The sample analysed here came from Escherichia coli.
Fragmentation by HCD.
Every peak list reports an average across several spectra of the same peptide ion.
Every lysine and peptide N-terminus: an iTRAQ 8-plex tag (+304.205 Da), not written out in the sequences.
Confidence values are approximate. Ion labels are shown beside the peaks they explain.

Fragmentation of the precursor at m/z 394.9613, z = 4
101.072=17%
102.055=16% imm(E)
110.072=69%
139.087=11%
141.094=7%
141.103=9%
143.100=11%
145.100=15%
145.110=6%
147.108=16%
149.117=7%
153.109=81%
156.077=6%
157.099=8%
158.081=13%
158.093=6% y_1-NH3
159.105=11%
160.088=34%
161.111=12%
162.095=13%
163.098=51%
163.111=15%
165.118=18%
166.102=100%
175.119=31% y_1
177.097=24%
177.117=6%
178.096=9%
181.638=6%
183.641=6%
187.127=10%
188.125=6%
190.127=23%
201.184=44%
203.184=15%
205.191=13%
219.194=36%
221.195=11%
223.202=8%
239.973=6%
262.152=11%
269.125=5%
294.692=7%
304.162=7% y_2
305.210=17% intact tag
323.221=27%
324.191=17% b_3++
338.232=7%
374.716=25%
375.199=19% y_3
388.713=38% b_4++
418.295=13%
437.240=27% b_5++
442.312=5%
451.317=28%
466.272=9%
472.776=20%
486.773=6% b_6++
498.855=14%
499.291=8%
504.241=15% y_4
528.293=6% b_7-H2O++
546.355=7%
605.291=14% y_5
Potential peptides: {"GEREPVTEAER": "firm, 99%"}
Monoisotopic mass: 1575.8160 Da
Explained intensity: 19%
Backbone bonds with an ion: 8 of 10
From protein: Macrodomain Ori protein (maoP, P0ADN2)
Protein positions: 66-76
Organism: Escherichia coli